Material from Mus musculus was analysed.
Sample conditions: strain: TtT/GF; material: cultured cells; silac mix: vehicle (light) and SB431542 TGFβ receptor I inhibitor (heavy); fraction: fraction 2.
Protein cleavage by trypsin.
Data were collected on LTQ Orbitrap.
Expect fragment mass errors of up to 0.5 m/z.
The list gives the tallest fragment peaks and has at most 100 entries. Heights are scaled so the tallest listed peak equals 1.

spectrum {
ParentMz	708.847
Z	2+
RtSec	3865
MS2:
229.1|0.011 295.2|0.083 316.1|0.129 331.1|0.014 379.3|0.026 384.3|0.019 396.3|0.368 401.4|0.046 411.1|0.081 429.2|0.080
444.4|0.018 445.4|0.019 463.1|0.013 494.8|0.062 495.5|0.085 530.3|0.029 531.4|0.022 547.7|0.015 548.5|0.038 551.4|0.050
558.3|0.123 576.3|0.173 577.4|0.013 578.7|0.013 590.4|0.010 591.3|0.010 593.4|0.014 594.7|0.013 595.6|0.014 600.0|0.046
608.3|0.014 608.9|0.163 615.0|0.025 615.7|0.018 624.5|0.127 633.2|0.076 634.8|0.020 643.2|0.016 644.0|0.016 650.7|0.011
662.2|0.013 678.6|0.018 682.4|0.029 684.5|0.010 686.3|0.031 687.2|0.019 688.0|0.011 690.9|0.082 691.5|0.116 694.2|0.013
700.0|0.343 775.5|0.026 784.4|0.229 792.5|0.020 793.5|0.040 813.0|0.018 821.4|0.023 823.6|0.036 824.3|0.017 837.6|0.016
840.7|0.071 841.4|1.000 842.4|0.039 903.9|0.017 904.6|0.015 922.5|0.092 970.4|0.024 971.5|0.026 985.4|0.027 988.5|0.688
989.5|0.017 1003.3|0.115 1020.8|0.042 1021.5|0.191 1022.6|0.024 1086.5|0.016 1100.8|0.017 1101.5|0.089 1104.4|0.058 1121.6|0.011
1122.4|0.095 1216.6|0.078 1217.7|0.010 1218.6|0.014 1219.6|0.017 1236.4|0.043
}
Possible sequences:
- SLDLFGC(cam)EVTNR(+6): secure
Molecular formula: C53[13C]6H95N17O21S; Intensity explained: 78%; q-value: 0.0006; Source protein: Acidic leucine-rich nuclear phosphoprotein 32 family member B (Anp32b, Q9EST5); Organism: Mus musculus; Order not shown by the fragments: S1-L2, N11-R12
Identified fragments:
y2+: 295.2
b3+: 316.1
y3-NH3+: 379.3
y3+: 396.3
a4+: 401.4
b4-H2O+: 411.1
b4+: 429.2
y8++: 494.8
a5+: 548.5
y9++: 551.4
b5-H2O+: 558.3
b5+: 576.3
b5+ iso1: 577.4
y10++: 608.9
y5+: 624.5
b6+: 633.2
precursor-H2O++: 700.0
b7-H2O+: 775.5
y6+: 784.4
b7+: 793.5
y7+: 841.4
y7+ iso1: 842.4
b8+: 922.5
y8-H2O+: 970.4
y8-NH3+: 971.5
y8+: 988.5
y8+ iso1: 989.5
b9+: 1021.5
b9+ iso1: 1022.6
y9+: 1101.5
b10-H2O+: 1104.4
b10+: 1122.4
y10+: 1216.6
y10+ iso1: 1217.7